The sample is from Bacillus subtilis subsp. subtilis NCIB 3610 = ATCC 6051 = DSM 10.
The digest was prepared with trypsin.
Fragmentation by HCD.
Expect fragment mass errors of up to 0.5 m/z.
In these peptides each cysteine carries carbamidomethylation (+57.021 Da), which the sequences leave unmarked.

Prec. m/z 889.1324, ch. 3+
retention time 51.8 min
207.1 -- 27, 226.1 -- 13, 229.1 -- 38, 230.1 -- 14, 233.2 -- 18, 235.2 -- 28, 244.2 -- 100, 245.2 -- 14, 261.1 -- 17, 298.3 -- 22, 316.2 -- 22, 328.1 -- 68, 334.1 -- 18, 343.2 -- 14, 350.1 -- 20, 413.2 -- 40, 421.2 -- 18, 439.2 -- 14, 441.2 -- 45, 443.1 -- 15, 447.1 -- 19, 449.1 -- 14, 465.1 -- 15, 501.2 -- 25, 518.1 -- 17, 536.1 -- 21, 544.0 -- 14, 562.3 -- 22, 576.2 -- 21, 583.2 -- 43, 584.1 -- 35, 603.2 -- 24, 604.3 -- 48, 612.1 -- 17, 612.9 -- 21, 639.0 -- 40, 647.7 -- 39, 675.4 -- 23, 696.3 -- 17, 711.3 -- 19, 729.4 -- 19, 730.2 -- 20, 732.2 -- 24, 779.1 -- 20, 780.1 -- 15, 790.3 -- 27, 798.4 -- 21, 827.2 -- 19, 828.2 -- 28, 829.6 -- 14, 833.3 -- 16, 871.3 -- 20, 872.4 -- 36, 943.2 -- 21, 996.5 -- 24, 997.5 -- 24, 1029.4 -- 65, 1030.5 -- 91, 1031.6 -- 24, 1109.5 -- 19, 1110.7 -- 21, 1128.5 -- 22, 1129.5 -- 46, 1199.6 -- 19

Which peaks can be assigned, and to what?
- y2 +PK, 244.2
- y3 +V, 343.2
- y8, 732.2
- y9 +T, 833.3
- y10 +Y, 996.5
- y11 +I, 1109.5
- y16(2+), 829.6
- b6, 711.3
- b7 +S, 798.4
- b12(2+), 647.7
- b13(2+) +Y, 729.4
- b14(2+) +V, 779.1
- y2-H2O, 226.1
- b12-H2O(2+), 639.0
- b19-H2O(2+), 1030.5
- y5 or b4, 501.2

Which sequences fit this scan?
DRTQPLSPLNTAYVIYTSGSTGVPK (secure, 99%)

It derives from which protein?
Dimodular nonribosomal peptide synthase (dhbF, P45745), residues 1657 to 1681.

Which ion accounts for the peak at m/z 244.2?
The peak at m/z 244.2 comes from y2, that is, the last 2 residues (PK), charge 1+.

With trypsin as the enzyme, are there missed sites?
Number missed: 1, directly after R2.